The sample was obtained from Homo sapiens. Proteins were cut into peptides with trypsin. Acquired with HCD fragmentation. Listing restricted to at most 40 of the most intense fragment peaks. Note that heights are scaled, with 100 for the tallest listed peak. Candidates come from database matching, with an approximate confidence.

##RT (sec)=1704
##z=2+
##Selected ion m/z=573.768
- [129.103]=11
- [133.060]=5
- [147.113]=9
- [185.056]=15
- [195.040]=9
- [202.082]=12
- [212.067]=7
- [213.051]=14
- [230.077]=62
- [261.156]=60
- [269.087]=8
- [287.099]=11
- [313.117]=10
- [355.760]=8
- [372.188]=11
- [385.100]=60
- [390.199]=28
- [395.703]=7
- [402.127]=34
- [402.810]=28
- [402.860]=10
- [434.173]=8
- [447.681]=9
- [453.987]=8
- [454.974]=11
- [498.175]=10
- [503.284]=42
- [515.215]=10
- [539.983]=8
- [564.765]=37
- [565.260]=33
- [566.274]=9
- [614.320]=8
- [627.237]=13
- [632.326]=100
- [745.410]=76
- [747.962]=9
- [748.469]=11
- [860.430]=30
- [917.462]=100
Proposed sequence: DNGN(deam)IELENK (very high)
Mods: deamidation on N4; Chemical formula: C46H75N13O21; Theoretical neutral mass: 1145.5200 Da; Cleavages seen: 8 of 9; Protein match: Ubiquitin carboxyl-terminal hydrolase 16 (USP16, Q9Y5T5); Taxon: Homo sapiens; Stretches of unproven order: D1-N2
Annotation:
y1-H2O: 129.103
y1: 147.113
a2: 202.082
b2-H2O: 212.067
b2-NH3: 213.051
b2: 230.077
y2: 261.156
b3-H2O: 269.087
b3: 287.099
y3-H2O: 372.188
b4-NH3: 385.100
y3: 390.199
b4: 402.127
y4: 503.284
b5: 515.215
prec-H2O^2: 564.765
prec-NH3^2: 565.260
y5-H2O: 614.320
y5: 632.326
y6: 745.410
y7: 860.430
y8: 917.462